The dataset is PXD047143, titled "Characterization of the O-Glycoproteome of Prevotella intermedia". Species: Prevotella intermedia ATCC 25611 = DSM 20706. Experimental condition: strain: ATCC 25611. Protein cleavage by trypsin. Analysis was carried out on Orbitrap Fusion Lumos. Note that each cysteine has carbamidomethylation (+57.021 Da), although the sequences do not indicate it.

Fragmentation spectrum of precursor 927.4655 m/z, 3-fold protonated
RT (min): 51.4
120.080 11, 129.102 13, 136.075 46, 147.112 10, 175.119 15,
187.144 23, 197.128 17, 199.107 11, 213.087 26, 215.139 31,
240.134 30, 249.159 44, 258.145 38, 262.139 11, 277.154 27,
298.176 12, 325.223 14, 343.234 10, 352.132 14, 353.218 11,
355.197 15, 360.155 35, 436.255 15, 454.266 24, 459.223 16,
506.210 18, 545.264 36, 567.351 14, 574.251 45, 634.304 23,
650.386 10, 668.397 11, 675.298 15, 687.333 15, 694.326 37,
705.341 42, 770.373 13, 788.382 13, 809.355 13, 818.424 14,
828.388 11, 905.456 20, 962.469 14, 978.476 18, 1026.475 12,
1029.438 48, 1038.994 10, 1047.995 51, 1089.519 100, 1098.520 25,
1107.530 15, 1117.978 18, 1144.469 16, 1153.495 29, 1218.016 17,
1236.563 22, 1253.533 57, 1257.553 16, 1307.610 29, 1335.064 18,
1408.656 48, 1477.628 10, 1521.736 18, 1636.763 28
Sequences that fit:
  VGTLTLTPDFVDITAEW(ox)SIAKDEDK, probability 90%
Mods: oxidation on W17 | Formula: C124H194N28O44 | Explained intensity: 60% | Precursor neutral mass: 2779.375 Da | Order not fixed by the main ion series: V1-T3, L4-L6, P8-V11, D22-E23
What each peak is:
  120.08 immonium F
  129.10 a2+
  147.11 y1+
  187.14 internal-TL-CO
  197.13 internal-TL-H2O
  199.11 internal-TP
  213.09 internal-PD
  215.14 internal-TL
  240.13 b3-H2O+
  258.15 b3+
  262.14 y2+
  353.22 b4-H2O+
  360.16 internal-PDF
  454.27 b5-H2O+
  459.22 internal-PDFV
  506.21 y4+
  545.26 y9-H2O++
  567.35 b6-H2O+
  574.25 internal-PDFVD
  634.30 y5+
  668.40 b7-H2O+
  687.33 y6-H2O+
  705.34 y6+
  818.42 y7+
  905.46 y8+
  1038.99 y18-H2O++
  1048.00 y18++
  1089.52 y9-H2O+
  1098.52 y19++
  1107.53 y9+
  1236.56 y10+
  1307.61 y11+
  1408.66 y12+
  1521.74 y13+
  1636.76 y14+